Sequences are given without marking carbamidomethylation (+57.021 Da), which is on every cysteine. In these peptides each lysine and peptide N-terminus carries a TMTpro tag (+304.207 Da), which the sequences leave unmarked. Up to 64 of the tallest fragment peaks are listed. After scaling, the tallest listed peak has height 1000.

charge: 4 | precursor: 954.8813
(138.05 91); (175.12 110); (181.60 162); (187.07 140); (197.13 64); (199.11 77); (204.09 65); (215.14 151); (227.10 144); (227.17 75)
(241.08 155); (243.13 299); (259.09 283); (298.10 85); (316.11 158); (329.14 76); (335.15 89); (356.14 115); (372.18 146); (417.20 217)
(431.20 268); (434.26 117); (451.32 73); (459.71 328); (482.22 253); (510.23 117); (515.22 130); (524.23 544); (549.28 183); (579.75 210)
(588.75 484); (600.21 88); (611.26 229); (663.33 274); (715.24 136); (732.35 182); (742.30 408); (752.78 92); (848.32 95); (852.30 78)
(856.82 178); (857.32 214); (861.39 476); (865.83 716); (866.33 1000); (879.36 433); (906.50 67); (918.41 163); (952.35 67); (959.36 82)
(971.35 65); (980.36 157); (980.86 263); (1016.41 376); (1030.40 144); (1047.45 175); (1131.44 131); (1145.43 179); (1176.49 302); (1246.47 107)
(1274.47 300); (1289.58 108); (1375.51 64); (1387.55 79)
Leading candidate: EDNS[+79.9663]EGEEILEEVGGDPEEEDDHHMEFCR, very high, 99%
Modifications: phosphorylation on S4
Monoisotopic mass: 3815.5049 Da
Backbone bonds with an ion: 20 of 28
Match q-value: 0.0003
Protein match: Chromodomain-helicase-DNA-binding protein 4 (Chd4, Q6PDQ2)
Location: 418-446
Peak assignments:
(138.05 91) <none>; (175.12 110) <y1>; (181.60 162) <none>; (187.07 140) <internal-EG>; (197.13 64) <none>; (199.11 77) <internal-PE-CO>; (204.09 65) <none>; (215.14 151) <internal-EI-CO>; (227.10 144) <internal-PE>; (227.17 75) <internal-IL>
(241.08 155) <internal-EE-H2O>; (243.13 299) <internal-EI>; (259.09 283) <internal-EE>; (298.10 85) <internal-EGE-H2O>; (316.11 158) <internal-EGE>; (329.14 76) <internal-VGGD>; (335.15 89) <y2>; (356.14 115) <internal-PEE>; (372.18 146) <internal-EEI>; (417.20 217) <none>
(431.20 268) <none>; (434.26 117) <b1>; (451.32 73) <none>; (459.71 328) <none>; (482.22 253) <y3>; (510.23 117) <none>; (515.22 130) <none>; (524.23 544) <none>; (549.28 183) <b2>; (579.75 210) <none>
(588.75 484) <none>; (600.21 88) <internal-PEEED>; (611.26 229) <y4>; (663.33 274) <b3>; (715.24 136) <internal-PEEEDD>; (732.35 182) <b4-H3PO4>; (742.30 408) <y5>; (752.78 92) <y11 2+>; (848.32 95) <none>; (852.30 78) <none>
(856.82 178) <y13-H2O 2+>; (857.32 214) <y13-H2O 2+ M+1>; (861.39 476) <b5-H3PO4>; (865.83 716) <y13 2+>; (866.33 1000) <y13 2+ M+1>; (879.36 433) <y6>; (906.50 67) <none>; (918.41 163) <b6-H3PO4>; (952.35 67) <none>; (959.36 82) <b5>
(971.35 65) <y16-H2O 2+>; (980.36 157) <y16 2+>; (980.86 263) <y16 2+ M+1>; (1016.41 376) <y7>; (1030.40 144) <none>; (1047.45 175) <b7-H3PO4>; (1131.44 131) <y8>; (1145.43 179) <b7>; (1176.49 302) <b8-H3PO4>; (1246.47 107) <y9>
(1274.47 300) <b8>; (1289.58 108) <b9-H3PO4>; (1375.51 64) <y10>; (1387.55 79) <b9>

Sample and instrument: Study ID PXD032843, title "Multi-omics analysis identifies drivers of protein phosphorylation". Sample: Mus musculus. Conditions of this sample: strain: Collaborative Cross strains (mixed in multiplex); material: heart; treatment: fasted 6 hours; extract: Fe-NTA phosphopeptide enrichment; multiplexed samples: male and female mice of 58 Collaborative Cross strains plus pooled reference. The protease used was trypsin. The data were collected using HCD fragmentation.